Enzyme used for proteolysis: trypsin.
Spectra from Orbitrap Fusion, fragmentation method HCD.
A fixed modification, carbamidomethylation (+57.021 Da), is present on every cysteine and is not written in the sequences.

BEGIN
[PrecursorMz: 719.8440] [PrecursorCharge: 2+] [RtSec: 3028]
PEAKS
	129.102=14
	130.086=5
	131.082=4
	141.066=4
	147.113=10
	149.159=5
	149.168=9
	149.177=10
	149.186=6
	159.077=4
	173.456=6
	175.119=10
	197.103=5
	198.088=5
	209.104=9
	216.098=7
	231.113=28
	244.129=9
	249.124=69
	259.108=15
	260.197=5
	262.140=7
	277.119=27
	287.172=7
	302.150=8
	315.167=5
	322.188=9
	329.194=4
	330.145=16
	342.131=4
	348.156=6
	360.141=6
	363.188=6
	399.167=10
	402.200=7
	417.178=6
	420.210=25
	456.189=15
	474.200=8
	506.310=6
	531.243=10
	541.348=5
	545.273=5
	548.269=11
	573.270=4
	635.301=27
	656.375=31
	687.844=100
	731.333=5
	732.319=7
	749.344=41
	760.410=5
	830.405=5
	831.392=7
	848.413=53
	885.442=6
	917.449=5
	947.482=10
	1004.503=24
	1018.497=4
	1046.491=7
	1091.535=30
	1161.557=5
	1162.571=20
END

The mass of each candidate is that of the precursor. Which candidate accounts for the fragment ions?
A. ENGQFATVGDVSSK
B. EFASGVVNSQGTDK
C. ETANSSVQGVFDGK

B, EFASGVVNSQGTDK.

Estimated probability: 99%
Peak identities: a2+ (249.124), y8+ (848.413), y7+ (749.344), y11+ (1091.535), b2+ (277.119), y6+ (635.301), y4+ (420.210), y10+ (1004.503), y12+ (1162.571), b3-H2O+ (330.145), b2-H2O+ (259.108), y1-H2O+ (129.102), y5+ (548.269), y9+ (947.482), y1+ (147.113), y5-NH3+ (531.243), y2-H2O+ (244.129), b5-H2O+ (474.200), internal SQ (216.098), y7-NH3+ (732.319), y8-NH3+ (831.392), y2+ (262.140), y4-H2O+ (402.200), b3+ (348.156), y3+ (363.188), b4-H2O+ (417.178), internal SQ-H2O (198.088), y7-H2O+ (731.333), y1-NH3+ (130.086), internal ASGV (315.167), y8-H2O+ (830.405), internal AS (159.077), b6-H2O+ (573.270), internal AS-H2O (141.066), internal AS-CO (131.082)